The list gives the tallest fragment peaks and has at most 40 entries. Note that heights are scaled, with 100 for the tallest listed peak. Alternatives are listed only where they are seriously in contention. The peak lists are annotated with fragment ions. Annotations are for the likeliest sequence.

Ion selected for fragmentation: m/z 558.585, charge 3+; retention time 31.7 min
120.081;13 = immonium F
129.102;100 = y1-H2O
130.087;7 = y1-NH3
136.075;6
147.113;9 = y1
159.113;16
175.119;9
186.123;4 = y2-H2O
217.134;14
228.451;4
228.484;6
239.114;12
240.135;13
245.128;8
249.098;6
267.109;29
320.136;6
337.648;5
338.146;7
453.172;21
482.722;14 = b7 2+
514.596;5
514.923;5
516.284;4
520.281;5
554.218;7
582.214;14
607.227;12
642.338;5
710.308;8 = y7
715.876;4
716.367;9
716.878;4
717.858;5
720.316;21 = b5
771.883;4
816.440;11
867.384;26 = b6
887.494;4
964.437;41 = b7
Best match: WCHHRFPCCRGSGK
Estimated confidence: very likely
Chemical formula: C71H104N26O16S3 | Monoisotopic mass: 1672.7286 Da | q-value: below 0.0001 | Measured neutral mass: 1672.733 Da | Residues whose order the peaks leave open: W1-R5, C8-G13

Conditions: Taxonomy: Homo sapiens. The sample: strain: HEK-293T; material: nuclear extract; extract: mNeonGreen-Trap immunoprecipitation. The peptides come from proteins digested with trypsin. Instrument: Orbitrap Exploris 480 (fragmentation by HCD).